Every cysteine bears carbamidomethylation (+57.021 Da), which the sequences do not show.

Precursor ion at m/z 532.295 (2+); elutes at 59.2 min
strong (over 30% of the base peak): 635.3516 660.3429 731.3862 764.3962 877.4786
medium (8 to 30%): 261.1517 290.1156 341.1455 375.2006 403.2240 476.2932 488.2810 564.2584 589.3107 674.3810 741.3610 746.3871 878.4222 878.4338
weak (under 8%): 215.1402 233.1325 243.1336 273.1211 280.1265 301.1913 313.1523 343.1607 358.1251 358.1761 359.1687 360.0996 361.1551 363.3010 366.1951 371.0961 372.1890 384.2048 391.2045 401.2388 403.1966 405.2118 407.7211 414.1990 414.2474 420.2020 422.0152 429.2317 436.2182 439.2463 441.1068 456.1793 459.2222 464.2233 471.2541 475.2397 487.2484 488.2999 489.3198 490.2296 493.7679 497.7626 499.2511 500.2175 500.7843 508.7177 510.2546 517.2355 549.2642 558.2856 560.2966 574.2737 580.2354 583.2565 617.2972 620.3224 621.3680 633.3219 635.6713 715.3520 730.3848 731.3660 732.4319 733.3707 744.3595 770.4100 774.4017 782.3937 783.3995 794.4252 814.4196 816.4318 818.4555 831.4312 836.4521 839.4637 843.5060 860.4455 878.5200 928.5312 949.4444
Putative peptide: SVIEFLNNK
Confidence: 99%
Modifications: none
Explained intensity: 40%
Bond coverage: 6 of 8
Protein match: Glucosamine-6-phosphate deaminase (nagB, A0A1M5IBR7)
Position in protein: 463-471
Species: Flavobacterium johnsoniae
Matched peaks:
m/z 261.1517: y2
m/z 375.2006: y3
m/z 488.2810: y4
m/z 635.3516: y5
m/z 764.3962: y6
m/z 877.4786: y7
m/z 439.2463: y7++
m/z 429.2317: b4
m/z 358.1761: y3-NH3
m/z 471.2541: y4-NH3
m/z 746.3871: y6-H2O
m/z 860.4455: y7-NH3
m/z 558.2856: b5-H2O
m/z 401.2388: a4

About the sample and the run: Species: Flavobacterium johnsoniae. Recorded for this sample: medium: CYE medium. Peptides were generated by digestion with trypsin. The mass spectrometer used for acquisition was timsTOF Pro.